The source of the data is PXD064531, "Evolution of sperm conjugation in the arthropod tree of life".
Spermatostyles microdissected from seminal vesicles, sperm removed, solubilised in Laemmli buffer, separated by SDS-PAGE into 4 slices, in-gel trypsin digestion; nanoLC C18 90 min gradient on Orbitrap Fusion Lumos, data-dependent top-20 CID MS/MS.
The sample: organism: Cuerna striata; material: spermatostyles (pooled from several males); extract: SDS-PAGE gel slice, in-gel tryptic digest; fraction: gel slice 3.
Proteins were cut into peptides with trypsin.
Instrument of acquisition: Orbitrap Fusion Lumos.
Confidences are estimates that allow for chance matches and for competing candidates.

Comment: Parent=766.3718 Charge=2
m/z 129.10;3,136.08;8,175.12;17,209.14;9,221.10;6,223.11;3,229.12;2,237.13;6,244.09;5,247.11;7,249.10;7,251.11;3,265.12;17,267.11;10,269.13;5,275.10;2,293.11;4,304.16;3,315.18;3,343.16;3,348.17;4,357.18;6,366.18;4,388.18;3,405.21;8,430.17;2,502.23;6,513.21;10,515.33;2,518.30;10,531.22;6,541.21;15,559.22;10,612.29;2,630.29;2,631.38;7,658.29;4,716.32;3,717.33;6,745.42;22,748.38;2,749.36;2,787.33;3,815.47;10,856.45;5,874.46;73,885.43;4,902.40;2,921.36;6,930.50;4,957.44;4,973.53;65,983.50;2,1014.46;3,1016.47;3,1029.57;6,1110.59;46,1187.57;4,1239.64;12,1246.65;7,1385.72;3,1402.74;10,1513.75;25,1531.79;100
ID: EYEHVENILTER
Conf.: 0.99
Other candidates: none
PTMs: none; Chemical formula: C66H102N18O24; Calculated monoisotopic mass: 1530.7314 Da; Precursor error: -1.6 ppm; Matched intensity: 61%; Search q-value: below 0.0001; Observed mass: 1530.729 Da
Peak identities: 136.08: Y immonium | 175.12: y1 | 209.14: int(HV-CO) | 229.12: int(VE) | 237.13: int(HV) | 244.09: int(EN) | 249.10: int(EH-H2O) | 265.12: a2 | 267.11: int(EH) | 275.10: b2-H2O | 293.11: b2 | 304.16: y2 | 343.16: int(VEN) | 348.17: int(EHV-H2O) | 357.18: int(ENI) | 366.18: int(EHV) | 388.18: y3-NH3 | 405.21: y3 | 430.17: int(YEH) | 518.30: y4 | 531.22: a4 | 541.21: b4-H2O | 559.22: b4 | 630.29: a5 | 631.38: y5 | 658.29: b5 | 745.42: y6 | 787.33: b6 | 856.45: y7-H2O | 874.46: y7 | 973.53: y8 | 1014.46: b8 | 1110.59: y9 | 1239.64: y10
Probably co-isolated: ERTDVDVSNLGIGR, charge 2, m/z 765.90; its peaks: 502.23: b4 | 515.33: y5 | 716.32: b6 | 815.47: y8 | 930.50: y9 | 1016.47: b9 | 1029.57: y10